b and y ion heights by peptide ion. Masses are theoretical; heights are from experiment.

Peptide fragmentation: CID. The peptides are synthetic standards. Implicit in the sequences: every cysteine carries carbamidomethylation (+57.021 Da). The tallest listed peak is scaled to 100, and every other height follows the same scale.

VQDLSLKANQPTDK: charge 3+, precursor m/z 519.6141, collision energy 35
```
147.113[0.1] y1,
182.097[0.1] y3++,
228.134[7.4] b2,
230.624[0.1] y4++,
262.140[0.2] y2,
294.653[0.1] y5++,
343.161[2.7] b3,
351.674[0.1] y6++,
363.187[0.1] y3,
387.193[0.3] y7++,
392.732[0.1] b7++,
428.250[0.7] b8++,
451.241[0.7] y8++,
456.245[1.1] b4,
460.240[2.3] y4,
485.272[0.4] b9++,
507.783[9.1] y9++,
543.277[0.3] b5,
549.301[0.4] b10++,
551.299[7.7] y10++,
588.299[0.5] y5,
597.828[0.1] b11++,
607.841[5.6] y11++,
648.351[0.3] b12++,
656.361[3.4] b6,
665.354[100.0] y12++,
702.342[0.6] y6,
729.383[14.7] y13++,
773.379[1.2] y7,
784.456[0.1] b7,
855.493[0.1] b8,
901.474[0.2] y8,
969.536[0.1] b9,
1014.558[0.1] y9,
1097.595[0.1] b10,
1101.590[0.1] y10,
1295.695[0.1] b12
```

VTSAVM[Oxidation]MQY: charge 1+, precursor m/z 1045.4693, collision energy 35
```
310.140[1.2] y2,
359.193[1.6] b4,
441.180[3.8] y3,
458.261[3.6] b5,
588.216[28.7] y4,
605.296[20.4] b6,
687.284[8.9] y5,
736.337[33.0] b7,
758.321[4.4] y6,
845.353[18.2] y7,
864.395[100.0] b8,
946.401[2.5] y8
```

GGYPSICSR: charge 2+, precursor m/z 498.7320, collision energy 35
```
175.119[1.2] y1,
262.151[2.0] y2,
268.136[0.3] y4++,
278.114[14.5] b3,
360.179[100.0] y6++,
375.166[3.3] b4,
422.182[6.5] y3,
441.711[12.8] y7++,
462.198[2.4] b5,
470.221[3.5] y8++,
535.266[2.7] y4,
575.282[5.6] b6,
622.298[6.1] y5,
719.350[57.2] y6,
735.313[1.5] b7,
822.345[1.2] b8,
882.414[0.4] y7,
939.435[0.1] y8
```

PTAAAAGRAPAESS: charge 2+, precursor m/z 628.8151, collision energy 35
```
193.082[1.6] y2,
199.108[4.0] b2,
270.145[8.5] b3,
322.124[2.2] y3,
341.182[16.4] b4,
348.693[0.1] b8++,
359.180[0.1] y7++,
384.212[5.2] b9++,
393.162[0.7] y4,
412.219[16.2] b5,
432.738[2.4] b10++,
458.728[0.3] y10++,
468.257[8.5] b11++,
483.256[26.7] b6,
490.214[41.7] y5,
494.246[0.4] y11++,
529.765[1.2] y12++,
532.778[100.0] b12++,
540.278[5.9] b7,
561.251[16.5] y6,
576.294[75.5] b13++,
580.289[1.3] y13++,
696.379[26.4] b8,
717.353[8.2] y7,
767.416[71.3] b9,
774.374[63.4] y8,
845.411[68.0] y9,
864.469[2.4] b10,
916.448[39.9] y10,
935.506[15.3] b11,
987.485[18.0] y11,
1058.522[22.9] y12,
1064.548[15.5] b12,
1151.580[0.9] b13,
1159.570[4.4] y13
```

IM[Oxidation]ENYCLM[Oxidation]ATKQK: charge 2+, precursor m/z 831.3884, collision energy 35
```
261.127[10.3] b2,
275.171[12.6] y2,
390.169[3.2] b3,
403.266[22.9] y3,
418.239[38.7] y7++,
498.254[6.1] y8++,
504.212[22.3] b4,
504.314[22.3] y4,
575.351[25.7] y5,
579.786[7.7] y9++,
636.807[14.1] y10++,
667.276[33.0] b5,
694.306[4.7] b11++,
701.329[100.0] y11++,
722.387[24.8] y6,
758.336[41.1] b12++,
835.471[3.4] y7,
940.390[4.5] b7,
995.501[40.6] y8,
1087.426[6.2] b8,
1158.463[26.8] b9,
1158.565[26.8] y9,
1259.510[8.2] b10,
1272.608[21.8] y10,
1387.605[10.3] b11,
1401.650[26.5] y11,
1515.664[4.4] b12
```

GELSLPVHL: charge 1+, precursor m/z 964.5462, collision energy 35
```
269.161[2.9] y2,
300.155[0.6] b3,
368.229[2.2] y3,
387.187[0.8] b4,
465.282[100.0] y4,
500.271[2.8] b5,
578.366[10.9] y5,
597.324[0.9] b6,
665.398[11.8] y6,
696.393[4.7] b7,
778.482[26.1] y7,
833.452[56.0] b8,
907.525[0.6] y8
```

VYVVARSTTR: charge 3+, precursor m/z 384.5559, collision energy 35
```
175.119[0.1] y1,
263.139[17.4] b2,
276.167[0.1] y2,
310.677[0.3] y5++,
344.711[0.8] b6++,
346.196[2.5] y6++,
362.207[2.6] b3,
377.214[0.1] y3,
395.730[11.9] y7++,
438.751[0.1] b8++,
445.264[100.0] y8++,
461.276[0.4] b4,
464.246[0.6] y4,
526.796[17.7] y9++,
532.313[0.2] b5,
620.347[0.1] y5
```

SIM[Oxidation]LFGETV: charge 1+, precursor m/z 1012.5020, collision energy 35
```
348.159[3.6] b3,
348.177[3.6] y3,
405.198[0.2] y4,
461.243[8.1] b4,
552.266[8.8] y5,
608.311[31.1] b5,
665.333[23.5] b6,
665.350[23.5] y6,
794.375[81.4] b7,
812.386[21.9] y7,
895.423[100.0] b8,
925.470[0.6] y8
```

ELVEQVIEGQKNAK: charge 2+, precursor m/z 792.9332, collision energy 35
```
243.134[5.6] b2,
332.193[13.7] y3,
342.202[7.7] b3,
444.251[2.5] y8++,
460.288[13.2] y4,
471.245[6.5] b4,
493.785[1.7] y9++,
557.814[7.3] y10++,
588.346[5.4] y5,
599.304[10.9] b5,
622.336[28.1] y11++,
627.340[5.5] b11++,
645.368[84.7] y6,
671.870[44.3] y12++,
684.362[2.6] b12++,
698.372[24.0] b6,
719.880[7.1] b13++,
728.412[18.4] y13++,
774.410[79.9] y7,
811.456[9.9] b7,
887.495[100.0] y8,
940.499[14.2] b8,
986.563[55.0] y9,
997.520[3.9] b9,
1114.621[26.0] y10,
1125.579[7.7] b10,
1243.664[22.8] y11,
1253.674[2.7] b11,
1342.733[5.5] y12,
1367.717[6.0] b12,
1438.754[9.3] b13,
1455.817[0.5] y13
```

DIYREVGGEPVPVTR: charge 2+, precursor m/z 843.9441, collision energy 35
```
276.167[0.6] y2,
375.235[0.4] y3,
392.182[0.4] b3,
399.229[0.4] y7++,
417.211[0.4] b7++,
456.251[0.9] y9++,
472.288[7.6] y4,
510.243[0.3] b9++,
548.283[2.7] b4,
558.770[0.5] b10++,
570.306[0.6] y11++,
571.356[1.9] y5,
608.304[0.9] b11++,
648.357[2.0] y12++,
668.409[29.3] y6,
677.325[3.0] b5,
706.364[0.5] b13++,
729.889[8.0] y13++,
776.394[3.6] b6,
786.431[100.0] y14++,
797.452[2.2] y7,
833.415[1.3] b7,
854.473[3.2] y8,
890.437[3.0] b8,
911.495[13.0] y9,
1010.563[8.7] y10,
1019.479[20.1] b9,
1116.532[1.1] b10,
1139.605[7.2] y11,
1215.600[14.4] b11,
1295.707[0.4] y12,
1312.653[0.3] b12,
1411.722[1.5] b13,
1458.770[0.1] y13,
1512.769[3.2] b14
```

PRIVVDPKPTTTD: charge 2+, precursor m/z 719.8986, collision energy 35
```
235.092[0.1] y2,
254.161[0.4] b2,
336.140[0.3] y3,
367.245[0.2] b3,
380.198[0.1] y7++,
389.235[0.1] b7++,
437.188[0.2] y4,
453.282[0.1] b8++,
466.314[0.6] b4,
487.245[0.2] y9++,
501.808[0.2] b9++,
534.241[14.5] y5,
552.332[0.6] b10++,
565.382[3.1] b5,
593.322[0.1] y11++,
602.856[1.4] b11++,
653.380[5.1] b12++,
662.336[5.1] y6,
671.372[0.6] y12++,
680.409[100.0] b6,
759.388[76.9] y7,
777.462[0.2] b7,
874.415[0.7] y8,
905.557[7.7] b8,
973.484[0.2] y9,
1002.609[0.1] b9,
1072.552[0.1] y10,
1103.657[0.1] b10,
1185.636[0.3] y11,
1204.705[0.1] b11,
1341.737[0.1] y12
```

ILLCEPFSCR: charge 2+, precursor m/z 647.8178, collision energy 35
```
227.175[20.2] b2,
335.150[4.5] y2,
340.259[12.5] b3,
398.176[1.1] y6++,
422.182[8.0] y3,
478.192[9.3] y7++,
500.290[24.9] b4,
534.734[100.0] y8++,
569.250[6.7] y4,
591.276[24.2] y9++,
629.333[64.0] b5,
666.303[86.0] y5,
726.385[1.3] b6,
795.345[48.5] y6,
873.454[5.6] b7,
955.376[71.9] y7,
960.486[2.5] b8,
1068.460[55.7] y8,
1120.517[10.6] b9,
1181.544[3.3] y9
```